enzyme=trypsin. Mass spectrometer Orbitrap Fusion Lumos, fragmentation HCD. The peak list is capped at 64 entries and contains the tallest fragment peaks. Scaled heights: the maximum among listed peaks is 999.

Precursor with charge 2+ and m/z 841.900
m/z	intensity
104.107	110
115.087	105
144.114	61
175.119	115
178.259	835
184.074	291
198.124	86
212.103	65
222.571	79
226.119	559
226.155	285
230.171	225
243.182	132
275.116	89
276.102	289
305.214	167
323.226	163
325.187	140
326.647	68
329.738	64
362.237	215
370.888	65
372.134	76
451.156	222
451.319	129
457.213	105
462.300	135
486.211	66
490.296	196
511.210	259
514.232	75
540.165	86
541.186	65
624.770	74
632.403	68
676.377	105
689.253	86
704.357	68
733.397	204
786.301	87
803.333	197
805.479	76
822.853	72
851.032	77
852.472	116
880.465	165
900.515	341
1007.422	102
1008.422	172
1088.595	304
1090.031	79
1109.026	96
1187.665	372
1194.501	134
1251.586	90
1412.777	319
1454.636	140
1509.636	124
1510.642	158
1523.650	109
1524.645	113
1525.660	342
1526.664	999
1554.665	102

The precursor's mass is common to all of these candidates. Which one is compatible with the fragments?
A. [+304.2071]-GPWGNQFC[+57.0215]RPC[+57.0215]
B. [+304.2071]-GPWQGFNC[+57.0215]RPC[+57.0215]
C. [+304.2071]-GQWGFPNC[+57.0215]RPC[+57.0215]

Option: C; peptide: [+304.2071]-GQWGFPNC[+57.0215]RPC[+57.0215]. Looking at matched b and y ions, we get 4 for A, 4 for B and 10 for C.

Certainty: very strong
Labelled peaks: [(276.102, "y2"), (305.214, "cleaved tag"), (362.237, "b1"), (462.300, "a2"), (490.296, "b2"), (676.377, "b3"), (689.253, "y5-NH3"), (704.357, "b9²⁺"), (733.397, "b4"), (786.301, "y6-NH3"), (803.333, "y6"), (852.472, "a5"), (880.465, "b5"), (1007.422, "y8"), (1251.586, "b8")]